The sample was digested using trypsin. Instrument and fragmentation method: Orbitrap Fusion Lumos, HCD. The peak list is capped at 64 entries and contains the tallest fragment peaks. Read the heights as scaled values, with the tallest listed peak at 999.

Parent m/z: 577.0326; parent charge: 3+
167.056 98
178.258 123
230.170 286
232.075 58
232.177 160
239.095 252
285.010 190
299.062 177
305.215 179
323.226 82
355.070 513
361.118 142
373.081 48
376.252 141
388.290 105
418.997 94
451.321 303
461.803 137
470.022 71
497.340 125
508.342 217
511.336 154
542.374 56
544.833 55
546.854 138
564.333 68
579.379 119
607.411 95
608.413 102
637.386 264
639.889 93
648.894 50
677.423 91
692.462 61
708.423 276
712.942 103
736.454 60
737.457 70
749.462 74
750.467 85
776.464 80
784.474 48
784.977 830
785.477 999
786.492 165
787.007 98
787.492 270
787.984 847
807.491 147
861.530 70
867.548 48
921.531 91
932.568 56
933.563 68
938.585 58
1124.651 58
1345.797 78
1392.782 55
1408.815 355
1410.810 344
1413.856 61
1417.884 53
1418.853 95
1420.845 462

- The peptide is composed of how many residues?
  Number of residues: 8.

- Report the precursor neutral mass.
  1728.076 Da. Working: subtract the proton mass 1.00728 from the m/z, then multiply by 3.

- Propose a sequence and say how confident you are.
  {"[+304.2071]-AK[+304.2071]NVAGEK[+304.2071]": "secure"}

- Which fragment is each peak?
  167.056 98 ?
178.258 123 ?
230.170 286 ?
232.075 58 ?
232.177 160 ?
239.095 252 ?
285.010 190 ?
299.062 177 ?
305.215 179 whole tag
323.226 82 ?
355.070 513 ?
361.118 142 ?
373.081 48 ?
376.252 141 b1
388.290 105 ?
418.997 94 ?
451.321 303 y1
461.803 137 b3^2+
470.022 71 ?
497.340 125 ?
508.342 217 ?
511.336 154 b4^2+
542.374 56 ?
544.833 55 ?
546.854 138 b5^2+
564.333 68 ?
579.379 119 ?
607.411 95 ?
608.413 102 ?
637.386 264 y3
639.889 93 b7^2+
648.894 50 ?
677.423 91 y7^2+
692.462 61 ?
708.423 276 y4
712.942 103 ?
736.454 60 ?
737.457 70 ?
749.462 74 ?
750.467 85 ?
776.464 80 ?
784.474 48 ?
784.977 830 ?
785.477 999 ?
786.492 165 ?
787.007 98 ?
787.492 270 ?
787.984 847 ?
807.491 147 y5
861.530 70 ?
867.548 48 ?
921.531 91 y6
932.568 56 ?
933.563 68 ?
938.585 58 ?
1124.651 58 ?
1345.797 78 ?
1392.782 55 ?
1408.815 355 ?
1410.810 344 ?
1413.856 61 ?
1417.884 53 ?
1418.853 95 ?
1420.845 462 ?

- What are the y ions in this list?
  y1, y3, y4, y5, y6 and y7.

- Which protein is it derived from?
  Titin (Ttn, A2ASS6), residues 24407 to 24414.